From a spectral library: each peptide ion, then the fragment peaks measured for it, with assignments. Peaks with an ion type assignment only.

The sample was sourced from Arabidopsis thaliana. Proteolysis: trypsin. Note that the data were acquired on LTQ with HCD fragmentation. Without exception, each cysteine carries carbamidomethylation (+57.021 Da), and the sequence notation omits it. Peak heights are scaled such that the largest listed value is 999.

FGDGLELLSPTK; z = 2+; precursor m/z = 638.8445
102.055 52 immonium E
120.081 999 immonium F
129.102 203 y1-18
130.086 51 y1-17
147.113 120 y1
177.102 103 a2
201.123 92 int(LS)
205.097 128 b2
314.207 120 int(LLS)
320.124 59 b3
345.213 174 y3
432.245 156 y4
545.332 55 y5
658.415 62 y6
787.456 116 y7
957.563 60 y9
1129.612 66 y11
Estimated confidence: very high

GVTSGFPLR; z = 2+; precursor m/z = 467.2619
120.081 440 immonium F
129.102 999 a2
157.097 318 b2
175.119 564 y1
288.202 169 y2
385.254 270 y3
589.342 408 y5
777.420 390 y7
Estimated confidence: very high

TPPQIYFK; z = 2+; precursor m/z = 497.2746
101.071 160 immonium Q
120.081 342 immonium F
129.102 345 y1-18
130.086 195 y1-17
136.076 999 immonium Y
147.113 296 y1
171.113 888 a2
199.107 318 b2
339.203 176 int(PQI)
398.225 202 y6^2
446.750 468 y7^2
457.245 117 y3
795.441 671 y6
Estimated confidence: very high

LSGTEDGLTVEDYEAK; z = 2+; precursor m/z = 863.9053
129.102 261 y1-18
136.075 250 immonium Y
147.113 271 y1
159.076 163 int(GT)
173.128 348 a2
183.113 149 b2-18
201.123 468 b2
218.149 462 y2
240.134 256 b3-18
329.182 217 y3-18
341.181 169 b4-18
347.193 198 y3
359.193 193 b4
403.144 141 int(GTED)
470.222 164 b5-18
510.256 415 y4
625.279 342 y5
642.271 149 b7-18
754.323 551 y6
853.391 468 y7
954.440 999 y8
1067.521 202 y9
1124.544 470 y10
1239.569 439 y11
1368.618 210 y12
Estimated confidence: very high

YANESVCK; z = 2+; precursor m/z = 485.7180
129.102 279 y1-18
130.086 67 y1-17
136.075 999 immonium Y
147.112 125 y1
207.112 458 a2
235.107 146 b2
307.143 263 y2
406.214 51 y3
493.243 108 y4
622.287 52 y5
719.302 47 y6-17
736.329 216 y6
807.366 133 y7
Estimated confidence: very high